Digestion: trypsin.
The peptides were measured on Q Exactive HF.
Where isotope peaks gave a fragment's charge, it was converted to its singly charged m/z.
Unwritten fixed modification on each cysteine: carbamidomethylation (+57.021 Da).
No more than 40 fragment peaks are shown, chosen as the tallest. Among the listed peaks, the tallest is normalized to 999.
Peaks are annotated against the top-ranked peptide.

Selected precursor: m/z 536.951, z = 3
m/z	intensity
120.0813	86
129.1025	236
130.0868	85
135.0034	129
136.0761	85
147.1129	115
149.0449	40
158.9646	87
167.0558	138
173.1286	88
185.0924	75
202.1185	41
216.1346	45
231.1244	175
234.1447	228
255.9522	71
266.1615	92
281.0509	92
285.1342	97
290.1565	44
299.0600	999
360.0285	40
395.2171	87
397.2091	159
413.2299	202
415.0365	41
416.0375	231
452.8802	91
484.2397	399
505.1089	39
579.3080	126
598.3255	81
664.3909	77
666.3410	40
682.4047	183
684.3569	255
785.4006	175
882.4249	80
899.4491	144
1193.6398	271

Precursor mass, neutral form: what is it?
It comes to 1607.831 Da, via (m/z − 1.00728) × 3.

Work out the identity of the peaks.
- y(1) +K, 147.1129
- y(2) +S, 234.1447
- y(3) +Y, 397.2091
- y(4) +S, 484.2397
- y(6) +SL, 684.3569
- y(7) +T, 785.4006
- y(8) +N, 899.4491
- b(2) +KH, 266.1615
- b(3) +F, 413.2299
- y(1)-H2O, 129.1025
- y(1)-NH3, 130.0868
- y(2)-H2O, 216.1346
- y(6)-H2O, 666.3410
- y(8)-NH3, 882.4249
- b(3)-H2O, 395.2171
- b(5)-H2O, 579.3080
- b(5)-H2O²⁺, 290.1565
- internal PS, 185.0924
- internal HF, 285.1342
- Imm-F, 120.0813
- Imm-Y, 136.0761

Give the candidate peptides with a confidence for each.
* KHFPSINTSLSYSK	very high, 99%

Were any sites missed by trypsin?
1, on the C-terminal side of K1.

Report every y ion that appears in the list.
y1, y2, y3, y4, y6, y7 and y8.

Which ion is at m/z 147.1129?
Identity of m/z 147.1129: y(1) - the last residue (K), charge 1+.

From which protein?
V-type proton ATPase catalytic subunit A (BJF96_g1364, A0AA44WRD0), residues 617 to 630 (not unique: other genes encoding it, 1).